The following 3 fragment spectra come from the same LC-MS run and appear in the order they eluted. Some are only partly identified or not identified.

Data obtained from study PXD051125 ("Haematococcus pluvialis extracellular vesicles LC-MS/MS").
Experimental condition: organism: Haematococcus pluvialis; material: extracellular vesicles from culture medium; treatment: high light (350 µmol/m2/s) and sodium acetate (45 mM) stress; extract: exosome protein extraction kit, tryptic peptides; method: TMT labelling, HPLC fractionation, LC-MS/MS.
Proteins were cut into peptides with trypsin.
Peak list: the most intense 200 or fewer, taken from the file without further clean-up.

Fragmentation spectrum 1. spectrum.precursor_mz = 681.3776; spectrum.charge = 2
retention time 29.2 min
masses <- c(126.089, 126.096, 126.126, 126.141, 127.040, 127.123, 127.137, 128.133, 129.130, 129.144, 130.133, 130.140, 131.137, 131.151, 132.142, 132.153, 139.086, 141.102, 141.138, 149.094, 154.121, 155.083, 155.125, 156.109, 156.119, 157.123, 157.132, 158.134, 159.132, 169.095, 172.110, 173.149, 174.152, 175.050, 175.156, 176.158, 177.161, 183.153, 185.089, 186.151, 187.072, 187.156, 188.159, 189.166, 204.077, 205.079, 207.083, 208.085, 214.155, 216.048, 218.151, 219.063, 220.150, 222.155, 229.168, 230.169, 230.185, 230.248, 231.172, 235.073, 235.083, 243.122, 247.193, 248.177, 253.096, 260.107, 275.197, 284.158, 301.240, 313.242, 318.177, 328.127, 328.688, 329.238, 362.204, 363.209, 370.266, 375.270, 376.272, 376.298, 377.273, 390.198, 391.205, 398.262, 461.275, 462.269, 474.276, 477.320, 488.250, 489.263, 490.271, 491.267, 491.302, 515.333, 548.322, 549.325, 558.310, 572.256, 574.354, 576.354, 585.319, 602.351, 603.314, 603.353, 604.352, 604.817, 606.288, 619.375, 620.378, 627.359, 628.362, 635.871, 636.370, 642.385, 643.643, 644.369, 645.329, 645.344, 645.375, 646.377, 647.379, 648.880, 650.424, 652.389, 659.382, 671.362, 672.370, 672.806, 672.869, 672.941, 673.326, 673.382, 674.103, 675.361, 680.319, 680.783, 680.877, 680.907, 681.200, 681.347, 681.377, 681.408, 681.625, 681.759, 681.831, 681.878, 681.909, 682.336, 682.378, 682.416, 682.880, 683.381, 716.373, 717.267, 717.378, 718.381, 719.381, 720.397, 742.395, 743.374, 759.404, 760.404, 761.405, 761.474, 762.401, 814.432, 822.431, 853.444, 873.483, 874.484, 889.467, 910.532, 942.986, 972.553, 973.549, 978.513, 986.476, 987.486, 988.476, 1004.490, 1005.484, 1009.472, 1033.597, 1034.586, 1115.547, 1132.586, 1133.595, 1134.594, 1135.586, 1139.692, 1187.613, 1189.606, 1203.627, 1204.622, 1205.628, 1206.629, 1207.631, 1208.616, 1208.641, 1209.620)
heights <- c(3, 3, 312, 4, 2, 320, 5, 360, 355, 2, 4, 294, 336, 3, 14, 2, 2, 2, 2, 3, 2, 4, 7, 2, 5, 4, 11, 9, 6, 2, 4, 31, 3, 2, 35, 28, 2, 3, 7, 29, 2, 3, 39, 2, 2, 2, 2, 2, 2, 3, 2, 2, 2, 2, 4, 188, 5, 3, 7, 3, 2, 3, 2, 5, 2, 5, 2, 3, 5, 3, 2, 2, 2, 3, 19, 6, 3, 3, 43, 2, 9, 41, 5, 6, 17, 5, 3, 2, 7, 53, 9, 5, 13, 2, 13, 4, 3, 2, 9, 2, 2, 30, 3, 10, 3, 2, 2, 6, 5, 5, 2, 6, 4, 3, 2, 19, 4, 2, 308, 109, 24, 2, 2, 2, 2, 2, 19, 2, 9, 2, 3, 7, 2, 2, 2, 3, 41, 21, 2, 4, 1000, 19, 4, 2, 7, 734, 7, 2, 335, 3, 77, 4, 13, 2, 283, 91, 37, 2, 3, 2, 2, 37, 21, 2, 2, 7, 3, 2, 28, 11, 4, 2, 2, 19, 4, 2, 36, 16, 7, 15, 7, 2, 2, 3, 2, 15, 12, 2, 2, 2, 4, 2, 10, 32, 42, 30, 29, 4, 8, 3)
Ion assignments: 376.272 y1, 491.302 y2, 548.322 y3, 645.375 y4, 760.404 y5, 873.483 y6, 972.553 y7, 390.198 b1, 489.263 b2, 602.351 b3, 717.378 b4, 814.432 b5, 986.476 b7, 474.276 y2-NH3, 627.359 y4-H2O, 742.395 y5-H2O, 743.374 y5-NH3, 853.444 b6-H2O, 362.204 a1, 461.275 a2, 574.354 a3, 672.370 precursor-H2O^2, 681.377 precursor^2, 230.169 cleaved tag, 126.126 reporter, 127.123 reporter, 127.137 reporter, 128.133 reporter, 129.130 reporter, 129.144 reporter, 130.133 reporter, 130.140 reporter, 131.137 reporter, 131.151 reporter, 132.142 reporter isotope, 231.172 cleaved tag isotope, 363.209 a1 isotope, 377.273 y1 isotope, 391.205 b1 isotope, 490.271 b2 isotope, 549.325 y3 isotope, 603.353 b3 isotope, 604.352 b3 2nd isotope, 628.362 y4-H2O isotope, 646.377 y4 isotope, 647.379 y4 2nd isotope, 672.869 precursor-H2O^2 isotope, 718.381 b4 isotope, 719.381 b4 2nd isotope, 761.405 y5 isotope, 874.484 y6 isotope, 973.549 y7 isotope, 987.486 b7 isotope
Assignment: [+229.1629]-C[+57.0215]VLDPGDK[+229.1629]
Probability: 0.98
Modified residues: a TMT 6/10/11-plex tag on the N-terminus, carbamidomethylation on C1 and a TMT 6/10/11-plex tag on K8; Precursor mass error: -1.5 ppm; Observed mass: 1360.741 Da

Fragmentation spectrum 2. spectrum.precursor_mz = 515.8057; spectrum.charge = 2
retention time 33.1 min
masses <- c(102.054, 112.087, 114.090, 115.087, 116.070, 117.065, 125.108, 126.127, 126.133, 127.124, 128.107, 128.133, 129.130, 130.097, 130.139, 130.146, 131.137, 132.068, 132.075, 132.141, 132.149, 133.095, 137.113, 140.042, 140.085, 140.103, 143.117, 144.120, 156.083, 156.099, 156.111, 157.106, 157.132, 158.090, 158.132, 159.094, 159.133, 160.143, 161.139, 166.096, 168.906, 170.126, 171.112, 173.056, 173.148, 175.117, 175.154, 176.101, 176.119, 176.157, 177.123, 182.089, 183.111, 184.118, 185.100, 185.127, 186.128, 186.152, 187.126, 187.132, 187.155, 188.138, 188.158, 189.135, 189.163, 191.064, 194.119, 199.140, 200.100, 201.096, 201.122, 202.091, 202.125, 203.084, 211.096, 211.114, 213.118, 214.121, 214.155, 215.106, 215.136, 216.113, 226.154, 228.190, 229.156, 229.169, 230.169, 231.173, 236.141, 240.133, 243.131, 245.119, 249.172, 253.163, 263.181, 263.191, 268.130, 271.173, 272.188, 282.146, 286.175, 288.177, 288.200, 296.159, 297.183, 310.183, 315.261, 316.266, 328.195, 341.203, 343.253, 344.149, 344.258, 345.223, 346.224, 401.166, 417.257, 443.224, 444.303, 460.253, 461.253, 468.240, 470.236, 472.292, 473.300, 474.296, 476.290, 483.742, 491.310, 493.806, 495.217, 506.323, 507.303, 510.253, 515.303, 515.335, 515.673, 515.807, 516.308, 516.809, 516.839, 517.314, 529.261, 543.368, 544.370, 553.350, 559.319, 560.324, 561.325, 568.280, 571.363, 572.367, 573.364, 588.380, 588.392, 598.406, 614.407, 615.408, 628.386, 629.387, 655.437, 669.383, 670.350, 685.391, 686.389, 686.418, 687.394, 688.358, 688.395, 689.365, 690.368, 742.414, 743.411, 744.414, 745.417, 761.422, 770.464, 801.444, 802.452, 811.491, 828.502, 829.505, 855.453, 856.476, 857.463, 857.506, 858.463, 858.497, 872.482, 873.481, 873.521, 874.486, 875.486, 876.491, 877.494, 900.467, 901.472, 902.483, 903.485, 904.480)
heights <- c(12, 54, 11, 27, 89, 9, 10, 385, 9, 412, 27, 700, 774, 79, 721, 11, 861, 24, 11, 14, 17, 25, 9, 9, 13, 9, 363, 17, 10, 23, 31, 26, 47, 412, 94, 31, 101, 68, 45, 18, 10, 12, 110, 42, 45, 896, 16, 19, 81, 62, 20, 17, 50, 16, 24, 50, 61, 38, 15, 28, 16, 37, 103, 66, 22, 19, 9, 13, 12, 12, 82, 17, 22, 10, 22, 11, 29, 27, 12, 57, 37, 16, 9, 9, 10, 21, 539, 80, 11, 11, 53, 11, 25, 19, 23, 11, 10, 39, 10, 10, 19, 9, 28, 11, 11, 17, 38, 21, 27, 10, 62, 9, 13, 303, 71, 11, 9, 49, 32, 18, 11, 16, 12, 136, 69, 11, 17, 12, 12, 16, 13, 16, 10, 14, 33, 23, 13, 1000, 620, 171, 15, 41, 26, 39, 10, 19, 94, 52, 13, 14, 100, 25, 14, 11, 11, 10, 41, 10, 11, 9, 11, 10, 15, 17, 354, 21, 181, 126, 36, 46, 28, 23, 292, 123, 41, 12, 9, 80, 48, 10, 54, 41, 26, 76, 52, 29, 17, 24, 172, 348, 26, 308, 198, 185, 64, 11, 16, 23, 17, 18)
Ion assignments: 175.117 y1, 288.200 y2, 345.223 y3, 460.253 y4, 559.319 y5, 688.358 y6, 343.253 b1, 472.292 b2, 571.363 b3, 686.389 b4, 743.411 b5, 157.106 y1-H2O, 158.090 y1-NH3, 271.173 y2-NH3, 328.195 y3-NH3, 443.224 y4-NH3, 670.350 y6-H2O, 553.350 b3-H2O, 315.261 a1, 444.303 a2, 543.368 a3, 515.807 precursor^2, 143.117 int(GL-CO), 171.112 int(GL), 173.056 int(DG), 401.166 int(EVDG), 102.054 E immonium, 112.087 R-NH3 immonium, 230.169 cleaved tag, 126.127 reporter, 126.133 reporter, 127.124 reporter, 128.133 reporter, 129.130 reporter, 130.139 reporter, 130.146 reporter, 131.137 reporter, 132.141 reporter isotope, 144.120 int(GL-CO) isotope, 159.094 y1-NH3 isotope, 176.119 y1 isotope, 177.123 y1 2nd isotope, 231.173 cleaved tag isotope, 344.258 b1 isotope, 346.224 y3 isotope, 461.253 y4 isotope, 473.300 b2 isotope, 516.308 precursor^2 isotope, 516.809 precursor^2 2nd isotope, 517.314 precursor^2 3rd isotope, 544.370 a3 isotope, 560.324 y5 isotope, 561.325 y5 2nd isotope, 572.367 b3 isotope, 687.394 b4 isotope, 688.395 b4 2nd isotope, 689.365 y6 isotope, 690.368 y6 2nd isotope, 744.414 b5 isotope, 745.417 b5 2nd isotope
Assignment: [+229.1629]-LEVDGLR
Probability: 0.85
Lower-ranked matches: something unlisted 0.15
Modified residues: a TMT 6/10/11-plex tag on the N-terminus; Precursor mass error: -5.1 ppm; Observed mass: 1029.597 Da

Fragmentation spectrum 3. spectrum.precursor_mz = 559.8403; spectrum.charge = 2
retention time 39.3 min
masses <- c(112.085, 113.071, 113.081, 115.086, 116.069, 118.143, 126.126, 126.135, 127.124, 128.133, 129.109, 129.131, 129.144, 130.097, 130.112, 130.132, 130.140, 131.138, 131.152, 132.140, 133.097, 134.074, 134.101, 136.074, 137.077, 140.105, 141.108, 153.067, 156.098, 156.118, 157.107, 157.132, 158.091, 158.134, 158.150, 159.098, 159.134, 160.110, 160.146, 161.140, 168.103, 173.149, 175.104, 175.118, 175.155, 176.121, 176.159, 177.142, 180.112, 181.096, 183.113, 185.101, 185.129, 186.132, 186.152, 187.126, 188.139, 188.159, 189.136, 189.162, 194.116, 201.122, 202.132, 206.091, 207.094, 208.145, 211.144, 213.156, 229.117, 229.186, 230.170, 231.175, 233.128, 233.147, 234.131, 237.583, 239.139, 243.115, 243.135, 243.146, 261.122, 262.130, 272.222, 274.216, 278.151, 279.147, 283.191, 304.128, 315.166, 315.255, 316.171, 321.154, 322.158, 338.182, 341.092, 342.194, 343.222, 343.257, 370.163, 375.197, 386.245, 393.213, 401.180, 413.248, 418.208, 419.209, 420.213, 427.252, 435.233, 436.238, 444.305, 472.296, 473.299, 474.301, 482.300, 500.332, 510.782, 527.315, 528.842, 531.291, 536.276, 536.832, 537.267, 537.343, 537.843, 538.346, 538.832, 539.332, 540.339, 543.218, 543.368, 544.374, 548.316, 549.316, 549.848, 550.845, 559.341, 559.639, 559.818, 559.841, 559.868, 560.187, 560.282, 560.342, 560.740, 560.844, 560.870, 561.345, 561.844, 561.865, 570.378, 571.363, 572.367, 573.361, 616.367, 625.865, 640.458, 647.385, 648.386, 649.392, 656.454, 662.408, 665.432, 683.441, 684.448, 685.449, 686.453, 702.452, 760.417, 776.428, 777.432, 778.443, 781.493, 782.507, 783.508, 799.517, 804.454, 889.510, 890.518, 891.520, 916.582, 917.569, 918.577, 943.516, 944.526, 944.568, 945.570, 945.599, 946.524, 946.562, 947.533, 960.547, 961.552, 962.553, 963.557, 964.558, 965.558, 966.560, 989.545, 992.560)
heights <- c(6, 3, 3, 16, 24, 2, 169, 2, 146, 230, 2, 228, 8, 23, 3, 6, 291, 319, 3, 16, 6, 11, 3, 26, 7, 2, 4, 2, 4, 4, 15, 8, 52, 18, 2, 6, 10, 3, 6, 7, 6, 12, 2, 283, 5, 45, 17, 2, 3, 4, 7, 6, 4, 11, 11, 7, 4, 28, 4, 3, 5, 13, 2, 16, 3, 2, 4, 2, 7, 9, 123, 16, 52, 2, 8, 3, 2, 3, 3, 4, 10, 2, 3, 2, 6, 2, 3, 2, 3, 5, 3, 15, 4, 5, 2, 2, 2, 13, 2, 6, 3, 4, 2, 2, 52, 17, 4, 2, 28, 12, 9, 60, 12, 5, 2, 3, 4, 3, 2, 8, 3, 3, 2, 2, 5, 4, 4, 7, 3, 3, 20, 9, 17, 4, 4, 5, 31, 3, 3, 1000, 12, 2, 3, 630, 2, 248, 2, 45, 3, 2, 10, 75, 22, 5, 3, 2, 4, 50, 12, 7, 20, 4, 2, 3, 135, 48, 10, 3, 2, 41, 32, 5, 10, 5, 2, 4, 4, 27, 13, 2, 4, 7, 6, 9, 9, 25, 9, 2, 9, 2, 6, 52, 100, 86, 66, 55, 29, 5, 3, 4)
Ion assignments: 175.118 y1, 338.182 y2, 435.233 y3, 548.316 y4, 647.385 y5, 776.428 y6, 343.257 b1, 472.296 b2, 571.363 b3, 684.448 b4, 781.493 b5, 944.568 b6, 157.107 y1-H2O, 158.091 y1-NH3, 321.154 y2-NH3, 418.208 y3-NH3, 531.291 y4-NH3, 315.255 a1, 444.305 a2, 543.368 a3, 656.454 a4, 559.841 precursor^2, 201.122 int(EV-CO), 211.144 int(LP), 229.117 int(EV), 233.128 int(PY-CO), 261.122 int(PY), 112.085 R-NH3 immonium, 136.074 Y immonium, 230.170 cleaved tag, 126.126 reporter, 126.135 reporter, 127.124 reporter, 128.133 reporter, 129.131 reporter, 129.144 reporter, 130.132 reporter, 130.140 reporter, 131.138 reporter, 131.152 reporter, 132.140 reporter isotope, 137.077 Y immonium isotope, 176.121 y1 isotope, 231.175 cleaved tag isotope, 234.131 int(PY-CO) isotope, 322.158 y2-NH3 isotope, 419.209 y3-NH3 isotope, 420.213 y3-NH3 2nd isotope, 436.238 y3 isotope, 473.299 b2 isotope, 474.301 b2 2nd isotope, 544.374 a3 isotope, 549.316 y4 isotope, 572.367 b3 isotope, 648.386 y5 isotope, 649.392 y5 2nd isotope, 685.449 b4 isotope, 686.453 b4 2nd isotope, 777.432 y6 isotope, 945.570 b6 isotope
Assignment: [+229.1629]-LEVLPYR
Probability: 0.80
Lower-ranked matches: something unlisted 0.20
Observed mass: 1117.666 Da